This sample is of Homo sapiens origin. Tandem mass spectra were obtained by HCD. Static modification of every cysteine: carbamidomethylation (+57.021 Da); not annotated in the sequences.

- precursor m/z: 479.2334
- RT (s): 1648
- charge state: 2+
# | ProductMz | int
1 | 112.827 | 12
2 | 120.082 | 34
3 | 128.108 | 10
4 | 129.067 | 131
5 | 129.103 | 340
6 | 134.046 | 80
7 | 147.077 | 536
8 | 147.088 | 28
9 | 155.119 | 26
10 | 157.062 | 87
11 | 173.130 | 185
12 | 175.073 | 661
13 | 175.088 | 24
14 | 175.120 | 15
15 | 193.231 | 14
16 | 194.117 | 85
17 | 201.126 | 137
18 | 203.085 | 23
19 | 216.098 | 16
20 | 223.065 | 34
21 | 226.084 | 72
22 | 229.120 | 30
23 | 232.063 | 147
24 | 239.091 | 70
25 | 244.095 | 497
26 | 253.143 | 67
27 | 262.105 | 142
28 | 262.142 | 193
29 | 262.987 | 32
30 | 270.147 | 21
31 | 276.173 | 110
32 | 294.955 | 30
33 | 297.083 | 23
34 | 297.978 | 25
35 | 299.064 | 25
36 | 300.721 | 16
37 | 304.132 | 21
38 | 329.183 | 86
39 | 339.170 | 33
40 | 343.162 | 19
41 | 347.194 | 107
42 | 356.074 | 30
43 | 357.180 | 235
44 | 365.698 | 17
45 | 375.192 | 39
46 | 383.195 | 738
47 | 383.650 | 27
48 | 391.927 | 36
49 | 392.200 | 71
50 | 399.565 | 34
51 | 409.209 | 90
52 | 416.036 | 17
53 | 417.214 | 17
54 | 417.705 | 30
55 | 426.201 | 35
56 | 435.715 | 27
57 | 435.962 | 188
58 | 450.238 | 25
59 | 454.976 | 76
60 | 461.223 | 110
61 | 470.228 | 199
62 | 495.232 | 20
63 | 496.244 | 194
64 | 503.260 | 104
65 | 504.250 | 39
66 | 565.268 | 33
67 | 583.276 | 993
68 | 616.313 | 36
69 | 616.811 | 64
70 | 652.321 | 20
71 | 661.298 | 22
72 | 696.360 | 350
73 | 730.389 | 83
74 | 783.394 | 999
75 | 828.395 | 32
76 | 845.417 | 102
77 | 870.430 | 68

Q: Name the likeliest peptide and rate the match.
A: SSSISSFKD, probability 99%

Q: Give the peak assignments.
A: 134.046 is y1; 262.142 is y2; 409.209 is y3; 496.244 is y4; 583.276 is y5; 696.360 is y6; 783.394 is y7; 392.200 is y7 2+; 870.430 is y8; 435.715 is y8 2+; 175.073 is b2; 262.105 is b3; 375.192 is b4; 565.268 is y5-H2O; 383.195 is y7-H2O 2+; 157.062 is b2-H2O; 244.095 is b3-H2O; 357.180 is b4-H2O; 147.077 is a2; 347.194 is a4; 470.228 is precursor-H2O 2+; 173.130 is SI-CO internal; 201.126 is SI internal; 276.173 is FK internal; 450.238 is SSFK internal; 120.082 is immonium F

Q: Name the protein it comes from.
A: Plastin-2 (LCP1, P13796), residues 535 to 543.